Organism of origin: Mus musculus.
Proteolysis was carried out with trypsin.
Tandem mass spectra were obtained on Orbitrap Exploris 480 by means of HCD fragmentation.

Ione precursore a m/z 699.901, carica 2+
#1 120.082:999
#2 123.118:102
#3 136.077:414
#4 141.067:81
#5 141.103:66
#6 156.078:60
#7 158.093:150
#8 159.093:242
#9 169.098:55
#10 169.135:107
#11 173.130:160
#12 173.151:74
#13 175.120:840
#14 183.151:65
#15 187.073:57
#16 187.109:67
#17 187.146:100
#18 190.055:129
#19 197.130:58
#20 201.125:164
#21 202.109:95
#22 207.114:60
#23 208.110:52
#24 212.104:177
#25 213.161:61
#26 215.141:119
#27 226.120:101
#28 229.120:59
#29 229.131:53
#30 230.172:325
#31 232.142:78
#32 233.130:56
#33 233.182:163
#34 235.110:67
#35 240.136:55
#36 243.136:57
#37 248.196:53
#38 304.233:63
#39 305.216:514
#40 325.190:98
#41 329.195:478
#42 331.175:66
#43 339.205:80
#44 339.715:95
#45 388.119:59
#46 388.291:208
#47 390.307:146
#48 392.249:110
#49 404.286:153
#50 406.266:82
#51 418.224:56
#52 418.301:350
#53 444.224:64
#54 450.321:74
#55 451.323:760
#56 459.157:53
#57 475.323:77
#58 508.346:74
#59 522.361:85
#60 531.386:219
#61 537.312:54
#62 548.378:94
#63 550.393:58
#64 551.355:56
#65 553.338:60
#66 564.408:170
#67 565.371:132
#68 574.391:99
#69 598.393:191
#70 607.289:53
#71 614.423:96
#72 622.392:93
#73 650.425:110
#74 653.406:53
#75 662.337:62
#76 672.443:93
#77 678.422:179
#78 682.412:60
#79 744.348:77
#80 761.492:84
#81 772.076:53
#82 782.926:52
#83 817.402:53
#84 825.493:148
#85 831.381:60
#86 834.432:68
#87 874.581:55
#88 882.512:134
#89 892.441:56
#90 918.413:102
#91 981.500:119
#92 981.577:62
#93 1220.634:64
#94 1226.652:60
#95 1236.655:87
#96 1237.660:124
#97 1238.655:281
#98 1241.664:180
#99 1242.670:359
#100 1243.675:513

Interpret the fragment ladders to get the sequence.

From precursor m/z 699.901 and charge 2+, the neutral mass comes to 1397.787 Da.

y ions read from the C-terminal end; the starting point is water plus a proton (19.018):
y1 175.120: +156.102 = R
y2 232.142: +57.022 = G
y3 418.224: +186.082 = W
y ion 834.432: +416.208 = a gap (residues unknown)
y ion 981.500: +147.068 = F
Last y -> MH+ (whole peptide): 417.29 = L/I with the terminal +304.21

The b ions, taken from the N-terminus, build up from a proton (1.007):
b1 418.301: +417.294 = L/I with the terminal +304.21
b2 565.371: +147.070 = F
b3 622.392: +57.021 = G
b5 882.512: +260.120 = maybe L/I + M(+15.99), or P + Y; order not shown
b6 981.577: +99.065 = V
Delta (MH+ - H2O - last b): 399.21 = a gap (residues unknown)

Together the steps give [TMTpro]-LFG<gap 260.120>VWGR, with each open stretch written as its mass. Any L could be I.

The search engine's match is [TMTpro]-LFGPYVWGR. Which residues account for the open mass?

260.120 = PY (calculated 260.116)
Calculated mass 1397.778 Da; observed 1397.787 Da.

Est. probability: 0.99
Peak identities:
ion	m/z
y1+	175.120
y2+	232.142
y3+	418.224
y7+	834.432
y8+	981.500
b1+	418.301
b2+	565.371
b3+	622.392
b5+	882.512
b6+	981.577
y1-NH3+	158.093
y7-NH3+	817.402
a1+	390.307
immonium F	120.082
immonium Y	136.077
immonium W	159.093
intact tag	305.216